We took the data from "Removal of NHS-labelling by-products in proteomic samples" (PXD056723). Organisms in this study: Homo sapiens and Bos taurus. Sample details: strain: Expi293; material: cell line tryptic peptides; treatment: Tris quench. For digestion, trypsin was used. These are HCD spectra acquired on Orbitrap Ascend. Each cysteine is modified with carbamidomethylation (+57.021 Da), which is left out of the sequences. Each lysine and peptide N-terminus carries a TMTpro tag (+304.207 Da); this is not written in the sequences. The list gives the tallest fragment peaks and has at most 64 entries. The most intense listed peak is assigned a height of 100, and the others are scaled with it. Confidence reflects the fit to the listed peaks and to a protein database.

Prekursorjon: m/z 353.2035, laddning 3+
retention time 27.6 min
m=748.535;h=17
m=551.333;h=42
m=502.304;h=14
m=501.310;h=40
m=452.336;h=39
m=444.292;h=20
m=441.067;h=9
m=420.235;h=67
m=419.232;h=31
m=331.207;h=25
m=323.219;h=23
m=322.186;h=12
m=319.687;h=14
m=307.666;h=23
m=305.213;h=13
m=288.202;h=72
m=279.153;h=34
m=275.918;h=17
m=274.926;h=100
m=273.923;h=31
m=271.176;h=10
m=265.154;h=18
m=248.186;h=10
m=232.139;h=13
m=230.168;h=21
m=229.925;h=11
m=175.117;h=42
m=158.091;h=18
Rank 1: DHGLVGR
Confidence: 99%
Other possibilities: none found
Formula: C39[13C]7H77N13[15N]2O13
Calculated mass: 1056.6001 Da
Mass error: -10.8 ppm
Share of listed intensity explained: 39%
Bond coverage: 6 of 6
Annotation: 175.117 -> y1 | 232.139 -> y2 | 331.207 -> y3 | 444.292 -> y4 | 501.310 -> y5 | 319.687 -> y6++ | 420.235 -> b1 | 279.153 -> b2++ | 307.666 -> b3++ | 158.091 -> y1-NH3 | 305.213 -> cleaved tag